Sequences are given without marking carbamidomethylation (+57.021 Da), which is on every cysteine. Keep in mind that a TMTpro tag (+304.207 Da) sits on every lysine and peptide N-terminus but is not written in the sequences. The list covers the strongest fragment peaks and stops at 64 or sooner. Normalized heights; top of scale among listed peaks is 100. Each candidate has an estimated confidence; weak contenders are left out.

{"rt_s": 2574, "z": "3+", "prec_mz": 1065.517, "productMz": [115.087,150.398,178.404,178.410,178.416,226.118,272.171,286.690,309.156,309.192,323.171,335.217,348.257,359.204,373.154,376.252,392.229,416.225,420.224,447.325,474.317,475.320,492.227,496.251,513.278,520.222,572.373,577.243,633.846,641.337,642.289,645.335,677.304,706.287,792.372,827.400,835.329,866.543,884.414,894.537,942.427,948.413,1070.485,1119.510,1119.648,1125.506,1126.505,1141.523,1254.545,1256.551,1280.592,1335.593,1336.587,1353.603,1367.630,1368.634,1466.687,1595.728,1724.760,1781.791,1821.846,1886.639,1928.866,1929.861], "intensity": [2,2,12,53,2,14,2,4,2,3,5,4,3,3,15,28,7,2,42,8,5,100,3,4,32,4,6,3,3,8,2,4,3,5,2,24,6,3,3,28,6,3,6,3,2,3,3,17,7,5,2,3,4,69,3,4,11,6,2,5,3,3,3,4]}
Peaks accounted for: 359.204 y3 +PSR | 416.225 y4 +G | 513.278 y5 +P | 641.337 y6 +Q | 827.400 y8 +GE | 942.427 y9 +D | 1070.485 y10 +Q | 1141.523 y11 +A | 1256.551 y12 +D | 1353.603 y13 +P | 677.304 y13²⁺ | 1466.687 y14 +L | 1595.728 y15 +E | 1724.760 y16 +E | 1781.791 y17 +G | 1928.866 y18 +F | 376.252 b1 +A | 475.320 b2 +V | 572.373 b3 +P | 894.537 b6 +PPQ | 1119.648 b8 +PQ | 496.251 y5-NH3 | 1335.593 y13-H2O | 1336.587 y13-NH3 | 348.257 a1 | 447.325 a2 | 866.543 a6 | 226.118 int(PQ) | 323.171 int(PPQ) | 373.154 int(PQM[+15.9949]) | 420.224 int(PPPQ) | 520.222 int(PQM[+15.9949]F) | 577.243 int(PQM[+15.9949]FG) | 645.335 int(PPPQPQ) | 706.287 int(PQM[+15.9949]FGE) | 1929.861 y18 M+1
Ranking:
1. AVPPPQPQM[+15.9949]FGEELPDAQDGEQPGPSR (99%)
Molecular formula: C132[13C]7H213N35[15N]2O47S | Monoisotopic mass: 3193.5311 Da | Source protein: RNA polymerase II subunit A C-terminal domain phosphatase (CTDP1, Q9Y5B0) | Organism: Homo sapiens

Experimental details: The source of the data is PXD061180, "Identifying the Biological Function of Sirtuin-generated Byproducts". Species: Homo sapiens. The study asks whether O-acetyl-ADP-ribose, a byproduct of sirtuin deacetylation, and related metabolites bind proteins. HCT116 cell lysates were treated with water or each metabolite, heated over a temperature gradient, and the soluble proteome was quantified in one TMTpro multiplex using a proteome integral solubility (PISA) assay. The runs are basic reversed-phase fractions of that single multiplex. Experimental condition: strain: HCT116; material: cell lysate; extract: soluble fraction after 48-58 °C heat gradient; multiplexed treatments: water control, O-acetyl-ADP-ribose, ADP-ribose, nicotinamide, NAD, AMP (1 mM each). Proteolytic enzyme: trypsin. Spectra were acquired by HCD fragmentation; the instrument was Orbitrap Fusion Lumos.